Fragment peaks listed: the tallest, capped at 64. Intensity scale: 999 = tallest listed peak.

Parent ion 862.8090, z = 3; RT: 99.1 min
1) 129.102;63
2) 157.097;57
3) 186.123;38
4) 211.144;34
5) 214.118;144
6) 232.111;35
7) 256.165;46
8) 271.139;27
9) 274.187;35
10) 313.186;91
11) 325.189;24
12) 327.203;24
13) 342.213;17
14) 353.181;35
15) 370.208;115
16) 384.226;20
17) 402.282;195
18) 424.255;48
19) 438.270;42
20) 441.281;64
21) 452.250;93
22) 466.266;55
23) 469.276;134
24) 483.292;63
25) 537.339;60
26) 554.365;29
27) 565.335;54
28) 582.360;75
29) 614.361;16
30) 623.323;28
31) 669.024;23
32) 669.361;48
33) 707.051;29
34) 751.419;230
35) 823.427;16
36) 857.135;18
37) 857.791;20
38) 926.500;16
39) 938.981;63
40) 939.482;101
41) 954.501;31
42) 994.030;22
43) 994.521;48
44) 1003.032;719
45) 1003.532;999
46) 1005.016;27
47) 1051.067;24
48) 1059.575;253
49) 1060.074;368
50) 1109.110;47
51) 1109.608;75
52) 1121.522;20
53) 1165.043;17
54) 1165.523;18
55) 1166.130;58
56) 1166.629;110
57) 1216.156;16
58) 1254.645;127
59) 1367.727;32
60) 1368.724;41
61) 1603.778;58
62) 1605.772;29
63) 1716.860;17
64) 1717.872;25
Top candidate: GVVNVLPGSGSLVGQRLSDHPDVRK (0.90)
Formula: C111H188N36O35 | Precursor mass error: +0.5 ppm | Share of listed intensity explained: 79% | Cleavages seen: 9 of 24 | Protein's organism: Homo sapiens | Residues the ladder does not order: G1-V2, G8-D19, P21-D22, V23-K25
Assignments:
402.282	y3
614.361	y5
751.419	y6
954.501	y18^2+
1003.032	y19^2+
1059.575	y20^2+
1109.110	y21^2+
1166.130	y22^2+
157.097	b2
256.165	b3
370.208	b4
469.276	b5
582.360	b6
994.030	y19-H2O^2+
994.521	y19-NH3^2+
1051.067	y20-NH3^2+
353.181	b4-NH3
452.250	b5-NH3
565.335	b6-NH3
129.102	a2
342.213	a4
441.281	a5
554.365	a6
857.135	p-NH3^3+
186.123	VN-CO internal
211.144	LP internal
214.118	VN internal
313.186	VVN internal
327.203	NVL internal
424.255	NVLP internal
1003.532	y19^2+ isotope
1060.074	y20^2+ isotope
1109.608	y21^2+ isotope
1166.629	y22^2+ isotope

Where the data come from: The analysed material came from Homo sapiens. The sample: method: Q Exactive, LC-MS/MS. Digestion enzyme: trypsin. The data were collected using HCD fragmentation.